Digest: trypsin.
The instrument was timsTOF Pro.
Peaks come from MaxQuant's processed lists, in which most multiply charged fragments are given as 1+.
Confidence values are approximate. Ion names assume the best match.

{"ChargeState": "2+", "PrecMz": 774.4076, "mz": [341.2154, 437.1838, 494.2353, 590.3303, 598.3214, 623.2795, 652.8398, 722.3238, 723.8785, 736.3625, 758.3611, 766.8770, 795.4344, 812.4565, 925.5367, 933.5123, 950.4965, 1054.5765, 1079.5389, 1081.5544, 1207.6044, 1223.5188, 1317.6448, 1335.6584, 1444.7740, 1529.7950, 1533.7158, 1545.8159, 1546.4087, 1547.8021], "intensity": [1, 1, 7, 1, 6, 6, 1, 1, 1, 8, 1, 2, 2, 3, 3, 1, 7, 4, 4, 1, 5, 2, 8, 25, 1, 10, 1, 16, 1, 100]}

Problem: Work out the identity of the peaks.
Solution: 1547.8021 [precursor], 1335.6584 [y10], 1317.6448 [y10-H2O], 736.3625 [y6], 494.2353 [y4], 950.4965 [y7], 598.3214 [b5], 623.2795 [y5], 1207.6044 [y9], 1054.5765 [b8], 1079.5389 [y8], 812.4565 [b6], 925.5367 [b7], 795.4344 [b6-NH3], 341.2154 [b3]

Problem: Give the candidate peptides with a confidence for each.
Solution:
1. LVQQEK(+86.04)LEGDFR: 90%

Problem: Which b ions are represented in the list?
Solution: b3, b5, b6, b7 and b8.

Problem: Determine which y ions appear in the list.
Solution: y4, y5, y6, y7, y8, y9 and y10.

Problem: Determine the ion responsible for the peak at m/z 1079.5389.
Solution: m/z: 1079.5389 | Ion: y8 | Description: the last 8 residues (EKLEGDFR), charge 1+